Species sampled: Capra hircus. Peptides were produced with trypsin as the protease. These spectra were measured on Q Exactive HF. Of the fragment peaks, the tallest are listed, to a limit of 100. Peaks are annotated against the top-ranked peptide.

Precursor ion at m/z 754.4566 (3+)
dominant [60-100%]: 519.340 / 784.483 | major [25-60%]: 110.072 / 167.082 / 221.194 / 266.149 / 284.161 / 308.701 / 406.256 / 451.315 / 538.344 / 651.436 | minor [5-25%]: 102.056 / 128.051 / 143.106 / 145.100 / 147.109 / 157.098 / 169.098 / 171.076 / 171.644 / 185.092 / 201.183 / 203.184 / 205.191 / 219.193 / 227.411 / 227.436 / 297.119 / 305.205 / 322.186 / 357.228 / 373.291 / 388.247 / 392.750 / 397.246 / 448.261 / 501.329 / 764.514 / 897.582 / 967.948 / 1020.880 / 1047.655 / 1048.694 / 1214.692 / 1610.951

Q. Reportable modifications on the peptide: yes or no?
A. Yes, namely an iTRAQ 8-plex tag on the N-terminus and an iTRAQ 8-plex tag on K16.

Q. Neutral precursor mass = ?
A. First m/z − 1.00728, then × 3: 2260.348 Da.

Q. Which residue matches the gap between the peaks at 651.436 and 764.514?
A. The peaks are 113.078 apart, matching leucine or isoleucine (L/I) with residue mass 113.084.

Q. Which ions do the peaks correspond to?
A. 451.315 = y1; 538.344 = y2; 651.436 = y3; 764.514 = y4; 1047.655 = y7; 406.256 = b1; 519.340 = b2; 784.483 = b5; 897.582 = b6; 1214.692 = b9; 1610.951 = b13; 501.329 = b2-H2O; 157.098 = internal PS-CO; 167.082 = internal PS-H2O; 169.098 = internal PA; 185.092 = internal PS; 266.149 = internal PPA; 284.161 = internal PSV; 102.056 = Imm-E

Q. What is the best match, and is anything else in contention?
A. (+304.21)-TLPPAISTEPSVILSK(+304.21)
Confidence: very strong, 99%
Other possibilities: nothing close

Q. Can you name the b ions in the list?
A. b1, b2, b5, b6, b9 and b13.

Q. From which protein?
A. Metadherin (MTDH, A0A452FDF6), residues 512 to 527 (other genes whose proteins hold it: 2).